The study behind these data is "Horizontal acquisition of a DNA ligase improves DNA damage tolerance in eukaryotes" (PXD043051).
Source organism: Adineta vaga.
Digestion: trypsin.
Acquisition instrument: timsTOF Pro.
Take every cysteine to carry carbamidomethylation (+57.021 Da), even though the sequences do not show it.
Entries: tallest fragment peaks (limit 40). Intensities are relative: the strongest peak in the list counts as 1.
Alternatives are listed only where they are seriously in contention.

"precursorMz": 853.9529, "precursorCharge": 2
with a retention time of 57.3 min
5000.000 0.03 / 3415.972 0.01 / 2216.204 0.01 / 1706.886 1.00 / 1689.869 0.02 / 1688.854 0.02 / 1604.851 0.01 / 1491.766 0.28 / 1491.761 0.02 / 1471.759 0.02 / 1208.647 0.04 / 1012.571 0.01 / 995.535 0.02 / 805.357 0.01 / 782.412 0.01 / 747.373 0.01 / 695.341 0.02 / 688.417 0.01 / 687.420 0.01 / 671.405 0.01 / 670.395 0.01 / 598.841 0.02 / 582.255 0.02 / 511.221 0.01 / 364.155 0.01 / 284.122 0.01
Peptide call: FAYEAIVNEEIRPR (0.90)
Modifications: none
Chemical formula: C77H119N21O23
Monoisotopic mass: 1705.8788 Da
Matched intensity: 68%
Bond coverage: 4 of 13
Precursor neutral mass: 1705.891 Da
Ion assignments: 511.22 [b4+] | 582.26 [b5+] | 598.84 [y10++] | 670.40 [y5+] | 695.34 [b6+] | 782.41 [y6-NH3+] | 995.54 [y8-NH3+] | 1012.57 [y8+] | 1471.76 [y12-NH3+] | 1706.89 [precursor+]